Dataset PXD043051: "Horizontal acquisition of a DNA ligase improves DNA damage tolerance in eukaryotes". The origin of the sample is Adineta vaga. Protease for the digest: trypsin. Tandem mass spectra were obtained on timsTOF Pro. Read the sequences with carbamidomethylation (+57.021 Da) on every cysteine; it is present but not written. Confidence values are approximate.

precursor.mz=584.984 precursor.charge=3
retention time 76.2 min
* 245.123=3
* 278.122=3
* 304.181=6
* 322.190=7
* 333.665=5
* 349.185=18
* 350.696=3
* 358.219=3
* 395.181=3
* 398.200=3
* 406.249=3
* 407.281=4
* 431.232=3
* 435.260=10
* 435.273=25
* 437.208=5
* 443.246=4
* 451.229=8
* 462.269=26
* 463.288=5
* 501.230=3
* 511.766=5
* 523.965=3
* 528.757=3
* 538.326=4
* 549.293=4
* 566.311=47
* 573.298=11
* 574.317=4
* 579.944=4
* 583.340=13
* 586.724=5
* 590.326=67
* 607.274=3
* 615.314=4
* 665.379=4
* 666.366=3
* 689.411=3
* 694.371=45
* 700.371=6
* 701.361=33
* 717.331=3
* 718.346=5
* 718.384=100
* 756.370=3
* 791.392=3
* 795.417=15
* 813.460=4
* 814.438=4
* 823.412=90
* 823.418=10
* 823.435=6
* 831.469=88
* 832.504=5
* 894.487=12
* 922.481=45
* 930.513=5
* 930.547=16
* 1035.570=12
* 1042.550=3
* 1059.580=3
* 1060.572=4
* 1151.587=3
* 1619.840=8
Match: HALLMQEVIQQLSSR [almost certain, 99%]
Modified residues: none
Theoretical neutral mass: 1751.9352 Da
Intensity explained: 80%
Cleavages seen: 10 of 14
Neutral mass: 1751.930 Da
Assigned peaks:
* 245.123=3 "y2-NH3"
* 278.122=3 "?"
* 304.181=6 "b3-H2O"
* 322.190=7 "b3"
* 333.665=5 "?"
* 349.185=18 "y3"
* 350.696=3 "y6-H2O²⁺"
* 358.219=3 "LLM internal"
* 395.181=3 "?"
* 398.200=3 "?"
* 406.249=3 "?"
* 407.281=4 "?"
* 431.232=3 "?"
* 435.260=10 "?"
* 435.273=25 "b4"
* 437.208=5 "?"
* 443.246=4 "?"
* 451.229=8 "?"
* 462.269=26 "y4"
* 463.288=5 "?"
* 501.230=3 "?"
* 511.766=5 "?"
* 523.965=3 "?"
* 528.757=3 "?"
* 538.326=4 "?"
* 549.293=4 "?"
* 566.311=47 "b5"
* 573.298=11 "y5-NH3"
* 574.317=4 "?"
* 579.944=4 "?"
* 583.340=13 "?"
* 586.724=5 "?"
* 590.326=67 "y5"
* 607.274=3 "?"
* 615.314=4 "?"
* 665.379=4 "?"
* 666.366=3 "?"
* 689.411=3 "?"
* 694.371=45 "b6"
* 700.371=6 "y6-H2O"
* 701.361=33 "y6-NH3"
* 717.331=3 "?"
* 718.346=5 "?"
* 718.384=100 "y6"
* 756.370=3 "?"
* 791.392=3 "?"
* 795.417=15 "a7"
* 813.460=4 "y7-H2O"
* 814.438=4 "y7-NH3"
* 823.412=90 "b7"
* 823.418=10 "?"
* 823.435=6 "?"
* 831.469=88 "y7"
* 832.504=5 "?"
* 894.487=12 "a8"
* 922.481=45 "b8"
* 930.513=5 "?"
* 930.547=16 "y8"
* 1035.570=12 "b9"
* 1042.550=3 "y9-NH3"
* 1059.580=3 "y9"
* 1060.572=4 "?"
* 1151.587=3 "?"
* 1619.840=8 "?"